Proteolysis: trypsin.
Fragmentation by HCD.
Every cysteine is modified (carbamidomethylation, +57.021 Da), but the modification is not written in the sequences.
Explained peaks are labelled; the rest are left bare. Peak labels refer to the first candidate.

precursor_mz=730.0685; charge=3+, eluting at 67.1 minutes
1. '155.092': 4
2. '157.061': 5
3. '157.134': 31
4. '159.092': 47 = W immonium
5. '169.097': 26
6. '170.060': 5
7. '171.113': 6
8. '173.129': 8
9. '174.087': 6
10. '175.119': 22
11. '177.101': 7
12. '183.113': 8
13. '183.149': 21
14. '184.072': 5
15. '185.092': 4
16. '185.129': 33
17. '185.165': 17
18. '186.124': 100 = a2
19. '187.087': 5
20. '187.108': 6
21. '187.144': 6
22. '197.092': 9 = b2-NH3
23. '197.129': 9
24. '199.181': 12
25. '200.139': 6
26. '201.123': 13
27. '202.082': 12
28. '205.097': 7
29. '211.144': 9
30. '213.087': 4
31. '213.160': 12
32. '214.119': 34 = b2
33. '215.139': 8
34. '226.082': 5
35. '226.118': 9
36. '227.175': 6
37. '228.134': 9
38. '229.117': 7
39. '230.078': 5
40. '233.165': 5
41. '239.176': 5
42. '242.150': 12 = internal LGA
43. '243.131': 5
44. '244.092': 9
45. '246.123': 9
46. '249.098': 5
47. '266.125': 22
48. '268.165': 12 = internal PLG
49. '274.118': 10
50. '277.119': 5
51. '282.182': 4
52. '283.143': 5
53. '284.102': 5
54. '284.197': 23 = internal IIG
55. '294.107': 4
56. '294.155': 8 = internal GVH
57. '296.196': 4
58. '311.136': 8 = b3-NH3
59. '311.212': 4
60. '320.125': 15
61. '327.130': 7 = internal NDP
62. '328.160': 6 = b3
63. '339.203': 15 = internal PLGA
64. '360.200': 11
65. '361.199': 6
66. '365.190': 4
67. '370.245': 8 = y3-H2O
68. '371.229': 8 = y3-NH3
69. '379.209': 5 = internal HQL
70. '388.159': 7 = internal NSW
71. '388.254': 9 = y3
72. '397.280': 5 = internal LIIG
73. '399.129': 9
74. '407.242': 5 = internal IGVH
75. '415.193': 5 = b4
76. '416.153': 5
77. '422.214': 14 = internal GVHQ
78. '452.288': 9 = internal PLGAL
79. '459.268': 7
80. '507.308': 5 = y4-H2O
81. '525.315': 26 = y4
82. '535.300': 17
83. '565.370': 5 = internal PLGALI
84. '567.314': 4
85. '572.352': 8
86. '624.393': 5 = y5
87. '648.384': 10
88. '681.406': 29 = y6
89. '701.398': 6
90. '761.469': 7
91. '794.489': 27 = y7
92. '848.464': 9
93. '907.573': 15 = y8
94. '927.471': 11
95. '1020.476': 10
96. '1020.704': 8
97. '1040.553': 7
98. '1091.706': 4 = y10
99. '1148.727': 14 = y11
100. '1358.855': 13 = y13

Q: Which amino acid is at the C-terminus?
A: K, that is, lysine.

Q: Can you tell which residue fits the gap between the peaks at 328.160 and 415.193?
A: The gap equals 87.033 and corresponds to serine (S), which has a residue mass of 87.032.

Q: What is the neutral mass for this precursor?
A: Subtract 1.00728 from the m/z and multiply the result by 3: 2187.184 Da.

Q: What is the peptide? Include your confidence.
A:
1) NVNSWNDPLGALIIGVHQLK: 0.99

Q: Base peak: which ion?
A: That's a2 at m/z 186.124, in other words the first 2 residues (NV), charge 1+, minus CO.

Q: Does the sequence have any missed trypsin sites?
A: No, none.

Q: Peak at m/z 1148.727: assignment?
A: The peak at m/z 1148.727 is assigned to y11, which represents the last 11 residues (GALIIGVHQLK), charge 1+.

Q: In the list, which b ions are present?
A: b2, b3 and b4.